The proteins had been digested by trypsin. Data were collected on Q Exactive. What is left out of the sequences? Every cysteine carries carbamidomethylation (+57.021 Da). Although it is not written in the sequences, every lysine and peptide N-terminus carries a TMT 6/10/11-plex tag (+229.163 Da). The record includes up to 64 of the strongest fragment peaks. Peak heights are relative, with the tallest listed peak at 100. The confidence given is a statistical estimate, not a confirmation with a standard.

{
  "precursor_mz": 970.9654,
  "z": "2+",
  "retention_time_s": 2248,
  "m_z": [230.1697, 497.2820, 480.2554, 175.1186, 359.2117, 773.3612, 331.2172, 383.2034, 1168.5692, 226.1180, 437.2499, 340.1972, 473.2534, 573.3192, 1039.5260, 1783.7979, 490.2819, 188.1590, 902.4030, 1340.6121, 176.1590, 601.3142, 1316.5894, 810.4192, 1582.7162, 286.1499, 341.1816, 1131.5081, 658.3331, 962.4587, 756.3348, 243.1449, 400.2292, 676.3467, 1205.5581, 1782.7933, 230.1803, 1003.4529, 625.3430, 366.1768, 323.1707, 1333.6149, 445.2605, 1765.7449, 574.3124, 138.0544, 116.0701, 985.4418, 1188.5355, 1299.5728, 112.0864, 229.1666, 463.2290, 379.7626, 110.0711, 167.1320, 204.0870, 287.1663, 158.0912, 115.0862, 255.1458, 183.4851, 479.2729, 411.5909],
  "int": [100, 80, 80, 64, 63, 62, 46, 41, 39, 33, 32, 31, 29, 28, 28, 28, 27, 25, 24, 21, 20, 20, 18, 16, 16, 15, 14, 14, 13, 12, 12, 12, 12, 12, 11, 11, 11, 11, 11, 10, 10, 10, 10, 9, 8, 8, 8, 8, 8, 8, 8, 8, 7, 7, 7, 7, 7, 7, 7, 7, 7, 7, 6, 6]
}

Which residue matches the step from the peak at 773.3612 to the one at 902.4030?
Taking the difference yields 129.0418, in agreement with glutamate (E), residue mass 129.0426.

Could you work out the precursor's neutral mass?
By the relation M = (m/z − 1.00728) × 2, M is 1939.916 Da.

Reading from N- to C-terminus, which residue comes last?
It is arginine (R).

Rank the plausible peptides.
ENQGDETQGQQPPQR (confidence 0.99)

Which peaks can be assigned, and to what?
230.1697: tag ion
497.2820: y4
480.2554: y4-NH3
175.1186: y1
359.2117: b1
773.3612: b5
331.2172: a1
383.2034: y3-NH3
1168.5692: y10
226.1180: int(QP)
473.2534: b2
573.3192: a3
1039.5260: y9
902.4030: b6
1340.6121: y12
601.3142: b3
1316.5894: b10
810.4192: y7
1582.7162: y14
286.1499: y2-NH3
1131.5081: b8
658.3331: b4
962.4587: parent-NH3++
756.3348: b5-NH3
400.2292: y3
1003.4529: b7
625.3430: y5
323.1707: int(QPP)
445.2605: a2
985.4418: b7-H2O
1188.5355: b9
1299.5728: b10-NH3
112.0864: immonium R-NH3
158.0912: y1-NH3
479.2729: y4-H2O

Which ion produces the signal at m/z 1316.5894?
The annotation at m/z 1316.5894 is b10, which stands for the first 10 residues (ENQGDETQGQ), charge 1+.

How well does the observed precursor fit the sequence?
Against the calculated m/z of 970.9666, the error is -1.3 ppm.

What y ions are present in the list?
y1, y3, y4, y5, y7, y9, y10, y12 and y14.